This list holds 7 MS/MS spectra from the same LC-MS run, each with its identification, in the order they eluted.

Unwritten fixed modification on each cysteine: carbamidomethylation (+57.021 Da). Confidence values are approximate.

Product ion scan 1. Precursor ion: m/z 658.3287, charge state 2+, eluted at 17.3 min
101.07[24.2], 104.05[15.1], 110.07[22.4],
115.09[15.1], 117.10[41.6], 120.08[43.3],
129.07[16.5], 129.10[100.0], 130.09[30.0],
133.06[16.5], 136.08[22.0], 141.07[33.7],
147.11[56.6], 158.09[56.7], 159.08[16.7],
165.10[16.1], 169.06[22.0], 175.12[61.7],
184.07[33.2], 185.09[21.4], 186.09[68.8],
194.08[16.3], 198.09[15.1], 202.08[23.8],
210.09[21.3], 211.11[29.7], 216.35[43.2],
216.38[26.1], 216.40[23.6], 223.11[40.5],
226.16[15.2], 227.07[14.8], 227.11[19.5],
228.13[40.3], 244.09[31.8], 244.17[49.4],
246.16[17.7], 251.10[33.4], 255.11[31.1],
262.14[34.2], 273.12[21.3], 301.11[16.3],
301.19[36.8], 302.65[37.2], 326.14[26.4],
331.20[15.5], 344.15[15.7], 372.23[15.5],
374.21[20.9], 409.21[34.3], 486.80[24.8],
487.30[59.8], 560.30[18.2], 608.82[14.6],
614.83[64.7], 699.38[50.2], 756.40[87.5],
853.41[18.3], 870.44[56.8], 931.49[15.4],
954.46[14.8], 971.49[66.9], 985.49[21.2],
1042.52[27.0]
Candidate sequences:
  GGSAATNGPDIQAR via the M+1 peak | 0.90
Explained intensity: 35%
Bonds covered: 10 of 13
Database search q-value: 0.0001
Organism: Echinococcus multilocularis
Observed mass: 1314.643 Da (M+1 peak)
Fragment annotation:
y_7	756.40
y_9	971.49
y_1	175.12
y_4	487.30
y_8	870.44
y_1-NH3	158.09
y_6	699.38
b_3-H2O	184.07
b_4-H2O	255.11
y_10	1042.52
b_5-H2O	326.14
Imm-Q	101.07
b_3	202.08
b_4	273.12
y_3	374.21
y_8-NH3	853.41
y_2	246.16
b_5	344.15
y_9-NH3	954.46

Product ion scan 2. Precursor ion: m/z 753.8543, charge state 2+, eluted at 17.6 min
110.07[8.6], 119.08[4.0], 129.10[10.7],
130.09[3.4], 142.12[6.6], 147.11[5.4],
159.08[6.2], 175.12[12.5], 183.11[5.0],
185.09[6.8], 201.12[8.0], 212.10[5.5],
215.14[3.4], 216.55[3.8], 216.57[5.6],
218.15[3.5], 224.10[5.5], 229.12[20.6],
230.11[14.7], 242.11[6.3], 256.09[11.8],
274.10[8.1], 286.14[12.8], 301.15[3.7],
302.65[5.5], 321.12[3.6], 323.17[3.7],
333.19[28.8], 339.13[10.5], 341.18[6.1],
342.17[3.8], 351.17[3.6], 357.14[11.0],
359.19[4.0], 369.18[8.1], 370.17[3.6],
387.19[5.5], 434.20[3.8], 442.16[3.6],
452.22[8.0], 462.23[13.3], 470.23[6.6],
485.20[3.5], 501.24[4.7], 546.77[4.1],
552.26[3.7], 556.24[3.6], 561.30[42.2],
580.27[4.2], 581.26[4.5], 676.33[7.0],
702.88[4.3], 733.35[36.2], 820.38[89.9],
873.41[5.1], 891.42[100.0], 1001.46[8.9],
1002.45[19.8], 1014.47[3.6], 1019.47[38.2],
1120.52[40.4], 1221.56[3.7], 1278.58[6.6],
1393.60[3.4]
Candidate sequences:
  LN(+0.98)GTTQASGDVEGTR | 0.98
Mass error: -1.1 ppm
Explained intensity: 76%
Bonds covered: 12 of 14
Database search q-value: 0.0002
Organism: Echinococcus multilocularis
Observed mass: 1505.694 Da
Fragment annotation:
y_9	891.42
y_8	820.38
y_5	561.30
y_11	1120.52
y_10	1019.47
y_7	733.35
y_3	333.19
b_2	229.12
y_10-NH3	1002.45
internal-TQ	230.11
y_4	462.23
b_3	286.14
y_1	175.12
internal-N(+0.98)GT-H2O	256.09
y_10-H2O	1001.46
internal-N(+0.98)GT	274.10
b_4-H2O	369.18
a_2	201.12
y_6	676.33
b_5-H2O	470.23
y_13	1278.58
internal-GT	159.08
b_4	387.19
internal-TQ-H2O	212.10
y_9-H2O	873.41
y_10-H2O(2+)	501.24
a_4	359.19
internal-TQA	301.15

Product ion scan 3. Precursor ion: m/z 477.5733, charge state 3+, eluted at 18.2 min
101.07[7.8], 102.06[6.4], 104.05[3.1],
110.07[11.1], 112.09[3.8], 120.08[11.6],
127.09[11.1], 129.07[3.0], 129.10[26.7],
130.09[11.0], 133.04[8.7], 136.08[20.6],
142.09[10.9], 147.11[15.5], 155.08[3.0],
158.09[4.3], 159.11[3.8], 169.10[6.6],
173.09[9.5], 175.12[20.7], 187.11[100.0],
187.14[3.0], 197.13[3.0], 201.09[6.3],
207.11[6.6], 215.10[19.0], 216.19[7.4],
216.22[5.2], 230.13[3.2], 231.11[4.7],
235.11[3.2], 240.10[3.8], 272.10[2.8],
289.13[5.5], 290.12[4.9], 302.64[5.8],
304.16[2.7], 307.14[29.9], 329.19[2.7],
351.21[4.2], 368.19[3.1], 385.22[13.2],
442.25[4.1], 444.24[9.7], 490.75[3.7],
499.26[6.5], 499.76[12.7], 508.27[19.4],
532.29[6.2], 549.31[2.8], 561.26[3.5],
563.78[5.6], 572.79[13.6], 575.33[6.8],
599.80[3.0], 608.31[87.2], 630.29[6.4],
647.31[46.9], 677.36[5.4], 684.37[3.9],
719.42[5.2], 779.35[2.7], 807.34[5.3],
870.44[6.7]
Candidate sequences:
  DVAEQGEELQRR via the M+1 peak | 0.99
Explained intensity: 50%
Bonds covered: 6 of 11
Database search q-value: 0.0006
Organism: Echinococcus multilocularis
Observed mass: 1429.698 Da (M+1 peak)
Fragment annotation:
a_2	187.11
y_10(2+)	608.31
y_1	175.12
y_8(2+)	508.27
b_2	215.10
y_9(2+)	572.79
y_8-NH3(2+)	499.76
y_7(2+)	444.24
internal-AE-CO	173.09
Imm-Q	101.07
y_7-NH3	870.44
y_8-H2O(2+)	499.26
Imm-E	102.06
internal-AE	201.09
y_9-H2O(2+)	563.78
y_1-NH3	158.09
y_5(2+)	351.21
y_3-NH3	442.25
y_5-NH3	684.37
Imm-R-NH3	112.09
y_10-NH3(2+)	599.80

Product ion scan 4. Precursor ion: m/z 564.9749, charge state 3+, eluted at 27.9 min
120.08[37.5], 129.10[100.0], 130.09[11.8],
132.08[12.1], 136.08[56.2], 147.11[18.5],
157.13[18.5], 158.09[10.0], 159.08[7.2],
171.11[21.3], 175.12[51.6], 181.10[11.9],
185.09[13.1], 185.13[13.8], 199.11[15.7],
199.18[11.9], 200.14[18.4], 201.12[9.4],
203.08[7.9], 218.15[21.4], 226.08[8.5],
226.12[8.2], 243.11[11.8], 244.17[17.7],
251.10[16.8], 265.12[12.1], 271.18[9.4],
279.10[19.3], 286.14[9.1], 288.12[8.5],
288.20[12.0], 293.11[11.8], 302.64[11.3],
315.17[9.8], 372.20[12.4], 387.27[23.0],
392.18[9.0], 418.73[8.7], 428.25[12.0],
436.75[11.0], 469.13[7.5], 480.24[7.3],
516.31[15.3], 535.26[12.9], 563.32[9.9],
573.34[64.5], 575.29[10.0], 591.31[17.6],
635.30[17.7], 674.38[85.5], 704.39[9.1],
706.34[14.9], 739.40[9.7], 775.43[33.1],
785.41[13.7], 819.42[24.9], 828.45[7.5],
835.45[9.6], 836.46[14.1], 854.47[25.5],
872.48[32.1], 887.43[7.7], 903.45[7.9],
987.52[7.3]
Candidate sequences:
  IAKDYIDPTTGEVLR via the M+2 peak | 0.99
Explained intensity: 58%
Bonds covered: 12 of 14
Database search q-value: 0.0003
Organism: Echinococcus multilocularis
Observed mass: 1691.903 Da (M+2 peak)
Fragment annotation:
y_6	674.38
y_5	573.34
Imm-Y	136.08
y_1	175.12
y_7	775.43
y_8	872.48
y_8-H2O	854.47
b_7	819.42
y_3	387.27
internal-PT-CO	171.11
internal-DY	279.10
a_2	157.13
internal-AK	200.14
b_5	591.31
internal-DY-CO	251.10
internal-PT	199.11
y_4	516.31
b_2	185.13
b_4	428.25
y_2	288.20
internal-PT-H2O	181.10
y_8(2+)	436.75
y_1-NH3	158.09
a_5	563.32
internal-AKD	315.17
y_2-NH3	271.18
b_6	704.39
internal-GEV	286.14
internal-DYI	392.18
internal-TGE	288.12
internal-TG	159.08

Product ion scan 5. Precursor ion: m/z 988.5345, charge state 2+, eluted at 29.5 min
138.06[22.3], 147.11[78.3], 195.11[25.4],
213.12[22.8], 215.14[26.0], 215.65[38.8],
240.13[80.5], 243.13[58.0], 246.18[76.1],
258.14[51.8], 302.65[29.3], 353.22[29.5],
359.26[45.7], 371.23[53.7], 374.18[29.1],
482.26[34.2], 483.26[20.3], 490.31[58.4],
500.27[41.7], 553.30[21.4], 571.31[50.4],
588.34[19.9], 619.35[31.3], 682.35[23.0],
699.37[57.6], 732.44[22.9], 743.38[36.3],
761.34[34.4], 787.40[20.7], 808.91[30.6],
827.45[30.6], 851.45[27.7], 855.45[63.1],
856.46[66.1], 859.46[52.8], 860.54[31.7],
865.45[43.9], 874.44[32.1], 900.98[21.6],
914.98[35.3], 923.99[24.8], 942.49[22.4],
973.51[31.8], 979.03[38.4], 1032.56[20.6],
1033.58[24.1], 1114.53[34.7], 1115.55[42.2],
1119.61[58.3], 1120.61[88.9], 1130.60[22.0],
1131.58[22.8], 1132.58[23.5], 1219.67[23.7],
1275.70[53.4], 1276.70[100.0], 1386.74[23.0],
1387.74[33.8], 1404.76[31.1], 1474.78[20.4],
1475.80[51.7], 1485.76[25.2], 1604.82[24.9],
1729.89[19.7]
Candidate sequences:
  KELEAQGVSGDKLEMLVK via the M+2 peak | 0.98
Explained intensity: 65%
Bonds covered: 14 of 17
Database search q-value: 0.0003
Organism: Echinococcus multilocularis
Observed mass: 1975.054 Da (M+2 peak)
Fragment annotation:
y_12+i	1276.70
y_10+i	1120.61
b_2-H2O	240.13
y_1	147.11
y_2	246.18
b_8+i	856.46
b_8	855.45
y_4	490.31
y_10	1119.61
internal-EL	243.13
b_6	699.37
b_3	371.23
y_12	1275.70
b_2	258.14
y_14+i	1475.80
b_5	571.31
y_3	359.26
b_4	500.27
p-NH3(2+)	979.03
y_17-NH3(2+)	914.98
b_11	1114.53
b_4-H2O	482.26
y_13-NH3+i	1387.74
y_5	619.35
b_3-H2O	353.22
internal-LEM	374.18
internal-EL-CO	215.14
b_6-NH3	682.35
y_13-NH3	1386.74
y_6	732.44
b_9	942.49
b_5-H2O	553.30
y_9	1032.56
y_14	1474.78

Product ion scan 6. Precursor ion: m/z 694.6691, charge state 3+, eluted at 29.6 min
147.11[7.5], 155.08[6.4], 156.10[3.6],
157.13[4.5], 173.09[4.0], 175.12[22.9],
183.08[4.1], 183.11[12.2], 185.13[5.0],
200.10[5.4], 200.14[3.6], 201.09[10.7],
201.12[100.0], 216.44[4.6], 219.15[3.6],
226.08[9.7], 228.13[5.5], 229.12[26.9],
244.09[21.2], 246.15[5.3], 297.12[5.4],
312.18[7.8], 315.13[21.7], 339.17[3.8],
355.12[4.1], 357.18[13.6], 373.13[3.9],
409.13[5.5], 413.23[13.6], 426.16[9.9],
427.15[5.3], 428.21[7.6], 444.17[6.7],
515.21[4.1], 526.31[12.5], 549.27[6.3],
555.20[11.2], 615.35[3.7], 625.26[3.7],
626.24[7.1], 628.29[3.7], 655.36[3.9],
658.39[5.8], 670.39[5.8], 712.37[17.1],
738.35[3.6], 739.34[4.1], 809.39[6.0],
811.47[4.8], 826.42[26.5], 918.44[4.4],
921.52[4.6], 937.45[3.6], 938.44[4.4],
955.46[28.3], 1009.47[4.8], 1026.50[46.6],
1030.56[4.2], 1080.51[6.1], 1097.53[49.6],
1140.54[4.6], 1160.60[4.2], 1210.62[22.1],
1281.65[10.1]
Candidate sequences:
  DLQAENEALAAENGELTHR via the M+1 peak | 0.99
Explained intensity: 78%
Bonds covered: 15 of 18
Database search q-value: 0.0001
Organism: Echinococcus multilocularis
Observed mass: 2080.985 Da (M+1 peak)
Fragment annotation:
a_2	201.12
y_10	1097.53
y_9	1026.50
y_8	955.46
b_2	229.12
y_7	826.42
y_1	175.12
y_11	1210.62
internal-AEN	315.13
internal-EN	244.09
y_6	712.37
y_3	413.23
b_3	357.18
y_4	526.31
internal-AE	201.09
y_12	1281.65
internal-EN-H2O	226.08
y_2	312.18
b_4	428.21
internal-AENE	444.17
y_10(2+)	549.27
y_10-NH3	1080.51
y_7-NH3	809.39
internal-QA	200.10
internal-AEN-H2O	297.12
internal-AL	185.13
y_9-NH3	1009.47
internal-AL-CO	157.13
y_8-NH3	938.44
internal-AE-H2O	183.08
internal-ENE-H2O	355.12
internal-AE-CO	173.09
y_5	655.36
internal-ENE	373.13
b_3-H2O	339.17
y_8-H2O	937.45

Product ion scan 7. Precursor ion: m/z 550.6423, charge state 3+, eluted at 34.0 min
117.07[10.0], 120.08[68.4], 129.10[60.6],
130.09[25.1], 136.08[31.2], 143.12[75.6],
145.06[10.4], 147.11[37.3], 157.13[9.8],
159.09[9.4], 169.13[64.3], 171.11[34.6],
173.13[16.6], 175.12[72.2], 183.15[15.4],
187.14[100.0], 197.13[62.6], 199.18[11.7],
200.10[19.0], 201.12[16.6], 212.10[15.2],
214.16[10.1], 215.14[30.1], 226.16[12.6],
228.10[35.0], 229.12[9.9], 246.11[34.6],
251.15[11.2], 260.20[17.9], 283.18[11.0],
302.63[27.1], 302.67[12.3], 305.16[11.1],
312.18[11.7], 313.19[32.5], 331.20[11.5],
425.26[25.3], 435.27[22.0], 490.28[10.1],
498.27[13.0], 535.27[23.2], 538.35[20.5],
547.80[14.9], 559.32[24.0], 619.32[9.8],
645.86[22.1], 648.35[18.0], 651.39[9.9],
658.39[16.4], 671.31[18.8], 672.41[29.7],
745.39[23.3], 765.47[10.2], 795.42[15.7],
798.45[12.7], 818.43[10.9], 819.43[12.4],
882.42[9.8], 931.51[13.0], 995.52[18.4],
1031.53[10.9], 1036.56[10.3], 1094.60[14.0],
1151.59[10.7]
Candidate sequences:
  TIPGKDQLFITAMGR via the M+2 peak | 0.90
Explained intensity: 28%
Bonds covered: 7 of 14
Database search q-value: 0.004
Organism: Echinococcus multilocularis
Observed mass: 1648.905 Da (M+2 peak)
Fragment annotation:
a_2	187.14
y_1	175.12
Imm-F	120.08
b_2-H2O	197.13
b_2	215.14
y_5	535.27
y_6	648.35
y_7	795.42
internal-PGK	283.18
y_10	1151.59
y_9	1036.56

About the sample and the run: Sample organism: Echinococcus multilocularis. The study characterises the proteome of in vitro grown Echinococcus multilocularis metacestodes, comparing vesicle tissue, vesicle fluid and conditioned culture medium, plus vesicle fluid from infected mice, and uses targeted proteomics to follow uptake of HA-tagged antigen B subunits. Recorded for this sample: material: metacestode vesicle tissue; method: nanoLC C18, Q Exactive, data-dependent label-free. Proteins were digested with trypsin. Method used for fragmentation: HCD.